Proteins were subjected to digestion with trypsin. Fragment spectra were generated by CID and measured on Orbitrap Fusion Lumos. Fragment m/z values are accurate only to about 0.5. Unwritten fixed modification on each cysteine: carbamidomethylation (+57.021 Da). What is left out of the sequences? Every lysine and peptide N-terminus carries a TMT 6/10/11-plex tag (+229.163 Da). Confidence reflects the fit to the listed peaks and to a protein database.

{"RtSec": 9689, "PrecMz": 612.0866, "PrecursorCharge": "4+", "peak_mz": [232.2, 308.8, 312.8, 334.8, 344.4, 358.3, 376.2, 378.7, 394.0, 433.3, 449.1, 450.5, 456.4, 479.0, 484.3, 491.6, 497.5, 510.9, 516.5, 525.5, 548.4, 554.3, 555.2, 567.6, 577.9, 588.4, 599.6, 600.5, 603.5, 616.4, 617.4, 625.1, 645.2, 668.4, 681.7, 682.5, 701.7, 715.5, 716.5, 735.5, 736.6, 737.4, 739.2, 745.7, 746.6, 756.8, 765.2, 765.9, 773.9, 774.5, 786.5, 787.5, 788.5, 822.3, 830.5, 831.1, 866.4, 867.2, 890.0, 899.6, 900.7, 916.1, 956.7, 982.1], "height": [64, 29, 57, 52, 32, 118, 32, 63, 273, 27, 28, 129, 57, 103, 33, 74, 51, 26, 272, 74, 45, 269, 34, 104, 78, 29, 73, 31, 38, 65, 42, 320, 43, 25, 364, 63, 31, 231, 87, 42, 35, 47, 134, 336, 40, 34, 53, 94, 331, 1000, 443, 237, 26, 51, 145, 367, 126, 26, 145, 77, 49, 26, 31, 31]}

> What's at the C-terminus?
R, arginine.

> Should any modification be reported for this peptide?
No.

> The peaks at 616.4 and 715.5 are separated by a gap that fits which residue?
They sit 99.1 apart, and that matches valine (V) (residue mass 99.1).

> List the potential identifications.
1. LLCVALGQLDRPPDLAHDGR (prob. 99%)

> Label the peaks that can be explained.
232.2 [y(2)], 358.3 [b(4)++], 394.0 [b(5)++], 450.5 [b(6)++], 456.4 [b(2)], 479.0 [b(7)++], 484.3 [y(4)], 516.5 [y(14)+++], 554.3 [y(15)+++], 567.6 [y(10)++], 588.4 [a(3)], 616.4 [b(3)], 625.1 [y(11)++], 668.4 [y(6)], 681.7 [y(12)++], 715.5 [b(4)], 716.5 [b(4) isotope], 739.2 [b(18)+++], 745.7 [y(13)++], 773.9 [y(14)++], 786.5 [b(5)], 787.5 [b(5) isotope], 830.5 [y(15)++], 866.4 [y(16)++], 899.6 [b(6)], 900.7 [b(6) isotope], 956.7 [b(7)]

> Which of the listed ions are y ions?
y2, y4, y6, y10, y11, y12, y13, y14, y15 and y16.